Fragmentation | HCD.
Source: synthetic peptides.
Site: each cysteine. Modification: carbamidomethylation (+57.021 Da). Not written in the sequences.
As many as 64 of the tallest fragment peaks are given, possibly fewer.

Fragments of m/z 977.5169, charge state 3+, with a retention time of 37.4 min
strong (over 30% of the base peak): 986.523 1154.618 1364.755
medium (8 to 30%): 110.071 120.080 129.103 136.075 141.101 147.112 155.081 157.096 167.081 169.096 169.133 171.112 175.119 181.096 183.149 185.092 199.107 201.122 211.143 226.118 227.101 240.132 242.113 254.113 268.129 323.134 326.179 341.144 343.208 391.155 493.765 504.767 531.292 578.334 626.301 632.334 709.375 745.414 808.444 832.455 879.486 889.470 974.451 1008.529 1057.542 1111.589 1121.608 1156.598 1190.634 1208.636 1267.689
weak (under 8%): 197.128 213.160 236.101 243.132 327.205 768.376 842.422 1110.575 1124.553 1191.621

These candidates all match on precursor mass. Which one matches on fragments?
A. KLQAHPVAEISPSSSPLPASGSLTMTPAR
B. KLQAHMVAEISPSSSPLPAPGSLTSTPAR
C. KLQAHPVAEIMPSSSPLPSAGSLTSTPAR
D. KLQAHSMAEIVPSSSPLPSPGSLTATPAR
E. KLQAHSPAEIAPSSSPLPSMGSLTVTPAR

B, that is, KLQAHMVAEISPSSSPLPAPGSLTSTPAR. Matching the b and y ions to the spectrum gives 3 for A, 21 for B, 8 for C, 7 for D and 4 for E.

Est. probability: 99%
Interpreted peaks: 175.12 (y1+), 343.21 (y3+), 531.29 (y5+), 632.33 (y6+), 745.41 (y7+), 832.46 (y8+), 889.47 (y9+), 986.52 (y10+), 493.77 (y10++), 1154.62 (y12+), 1267.69 (y13+), 1364.76 (y14+), 1111.59 (y23++), 578.33 (b5+), 709.38 (b6+), 808.44 (b7+), 879.49 (b8+), 1008.53 (b9+), 504.77 (b9++), 1121.61 (b10+), 1208.64 (b11+), 326.18 (y3-NH3+), 1190.63 (b11-H2O+), 1191.62 (b11-NH3+), 141.10 (int PA-CO), 155.08 (int PG), 157.10 (int SP-CO), 167.08 (int SP-H2O), 169.10 (int PA), 171.11 (int VA), 181.10 (int TP-H2O), 183.15 (int PL-CO), 185.09 (int SP), 199.11 (int TP), 201.12 (int IS), 211.14 (int PL), 226.12 (int APG), 242.11 (int PGS), 243.13 (int EI), 110.07 (H immonium)